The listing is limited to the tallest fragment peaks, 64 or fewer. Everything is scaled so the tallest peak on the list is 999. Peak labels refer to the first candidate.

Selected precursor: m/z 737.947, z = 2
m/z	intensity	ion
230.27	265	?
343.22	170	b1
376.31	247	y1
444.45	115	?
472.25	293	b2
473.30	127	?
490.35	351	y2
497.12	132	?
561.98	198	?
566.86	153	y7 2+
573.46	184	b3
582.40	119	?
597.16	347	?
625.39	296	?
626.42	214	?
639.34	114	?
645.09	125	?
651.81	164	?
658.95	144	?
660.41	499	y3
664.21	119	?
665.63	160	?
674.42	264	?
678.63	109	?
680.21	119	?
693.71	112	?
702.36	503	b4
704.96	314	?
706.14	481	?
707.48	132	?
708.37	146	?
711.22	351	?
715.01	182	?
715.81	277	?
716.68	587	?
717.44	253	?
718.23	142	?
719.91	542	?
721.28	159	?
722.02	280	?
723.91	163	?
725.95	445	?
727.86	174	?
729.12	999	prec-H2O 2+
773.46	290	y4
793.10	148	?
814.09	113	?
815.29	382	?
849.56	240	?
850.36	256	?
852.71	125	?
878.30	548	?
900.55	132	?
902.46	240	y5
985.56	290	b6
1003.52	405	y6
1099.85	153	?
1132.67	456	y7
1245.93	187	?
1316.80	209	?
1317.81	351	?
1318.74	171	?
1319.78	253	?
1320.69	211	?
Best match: [TMT6plex]-IETEIK[Acetyl]NK[TMT6plex], almost certain
Modified residues: a TMT 6/10/11-plex tag on the N-terminus, acetylation on K6 and a TMT 6/10/11-plex tag on K8
Elemental formula: C60[13C]8H117N13[15N]2O20
Monoisotopic mass: 1473.8808 Da
Share of listed intensity explained: 31%
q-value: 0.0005
Protein match: Calcyclin-binding protein (CACYBP, Q9HB71)
Measured neutral mass: 1473.879 Da
Order not fixed by the main ion series: none

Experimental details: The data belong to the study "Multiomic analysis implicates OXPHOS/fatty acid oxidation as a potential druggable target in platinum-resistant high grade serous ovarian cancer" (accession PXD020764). Sample source (organism): Homo sapiens. Sample conditions: material: cells; health: high grade serous ovarian cancer; extract: acetyl-lysine peptide enrichment (acetylome); multiplexed conditions: cell line pairs (platinum-sensitive and resistant), carboplatin 8 h, 24 h or vehicle, plus bridge channel. Proteins were cut into peptides with trypsin. Mass spectrometer: Orbitrap Fusion. Fragmentation method: CID. The fragment scans are low resolution (about ±0.5 m/z).